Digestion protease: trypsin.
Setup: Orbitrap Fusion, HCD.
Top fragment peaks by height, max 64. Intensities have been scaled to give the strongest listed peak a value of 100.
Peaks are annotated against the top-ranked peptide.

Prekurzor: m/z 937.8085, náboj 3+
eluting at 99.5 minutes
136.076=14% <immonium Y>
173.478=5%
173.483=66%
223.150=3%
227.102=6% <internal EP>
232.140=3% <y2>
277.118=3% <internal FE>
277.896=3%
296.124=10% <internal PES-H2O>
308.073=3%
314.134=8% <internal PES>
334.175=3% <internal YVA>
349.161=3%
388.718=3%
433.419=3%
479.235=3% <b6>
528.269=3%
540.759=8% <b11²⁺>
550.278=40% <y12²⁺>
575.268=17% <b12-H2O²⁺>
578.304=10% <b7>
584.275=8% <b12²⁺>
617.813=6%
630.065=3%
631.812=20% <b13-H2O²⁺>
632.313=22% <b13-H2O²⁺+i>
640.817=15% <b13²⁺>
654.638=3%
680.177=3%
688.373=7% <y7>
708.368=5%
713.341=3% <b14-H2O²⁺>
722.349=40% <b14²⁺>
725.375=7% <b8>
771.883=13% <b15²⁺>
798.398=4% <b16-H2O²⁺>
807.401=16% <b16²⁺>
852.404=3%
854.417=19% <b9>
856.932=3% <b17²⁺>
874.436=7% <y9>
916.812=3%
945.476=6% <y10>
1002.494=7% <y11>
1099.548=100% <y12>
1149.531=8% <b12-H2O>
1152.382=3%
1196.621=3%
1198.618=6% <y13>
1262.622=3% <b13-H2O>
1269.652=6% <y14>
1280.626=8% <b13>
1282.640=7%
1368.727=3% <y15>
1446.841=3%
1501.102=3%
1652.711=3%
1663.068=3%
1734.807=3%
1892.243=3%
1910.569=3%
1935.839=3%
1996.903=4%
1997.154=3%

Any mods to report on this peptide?
No reportable modification.

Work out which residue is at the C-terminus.
Arginine, symbol R.

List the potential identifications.
- AAGAHAVFEPESLYVAVPGAGEGSNVVGR (prob. 99%)